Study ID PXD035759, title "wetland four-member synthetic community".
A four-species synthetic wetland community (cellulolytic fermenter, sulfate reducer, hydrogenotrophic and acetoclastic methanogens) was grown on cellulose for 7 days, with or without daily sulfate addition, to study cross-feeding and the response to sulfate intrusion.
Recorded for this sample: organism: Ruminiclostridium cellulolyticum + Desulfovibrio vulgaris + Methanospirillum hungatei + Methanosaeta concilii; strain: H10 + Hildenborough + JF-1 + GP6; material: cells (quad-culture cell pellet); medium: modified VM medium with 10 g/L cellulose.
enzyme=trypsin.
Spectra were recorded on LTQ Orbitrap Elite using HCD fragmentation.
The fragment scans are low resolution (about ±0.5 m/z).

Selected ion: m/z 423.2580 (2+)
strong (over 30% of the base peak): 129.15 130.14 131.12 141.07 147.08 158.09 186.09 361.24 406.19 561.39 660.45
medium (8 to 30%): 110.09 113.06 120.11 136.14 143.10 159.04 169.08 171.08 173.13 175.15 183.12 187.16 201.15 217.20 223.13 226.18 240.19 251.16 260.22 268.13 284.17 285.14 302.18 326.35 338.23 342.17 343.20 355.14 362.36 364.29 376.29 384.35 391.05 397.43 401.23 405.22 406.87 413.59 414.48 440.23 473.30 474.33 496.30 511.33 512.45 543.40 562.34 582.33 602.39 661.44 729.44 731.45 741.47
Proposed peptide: NAVSLTLK
Reliability: near certain, 99%
Formula: C37H68N10O12 | Precursor mass error: -0.4 ppm | Bond coverage: 7 of 7 | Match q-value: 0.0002 | From protein: S-layer domain protein (Ccel_3397, B8I1Q0) | Location: 386-393 | Protein's organism: Ruminiclostridium cellulolyticum | Measured neutral mass: 844.501 Da | Order taken from the database: none
Fragment annotation: y1+ +K 147.08; y2+ +L 260.22; y3+ +T 361.24; y4+ +L 474.33; y5+ +S 561.39; y6+ +V 660.45; y7+ +A 731.45; b2+ +NA 186.09; b3+ +V 285.14; y1-H2O+ 129.15; y3-H2O+ 343.20; y5-H2O+ 543.40; b2-NH3+ 169.08; b3-NH3+ 268.13; b4-NH3+ 355.14; a2+ 158.09; y3+ isotope 362.36; y5+ isotope 562.34; y6+ isotope 661.44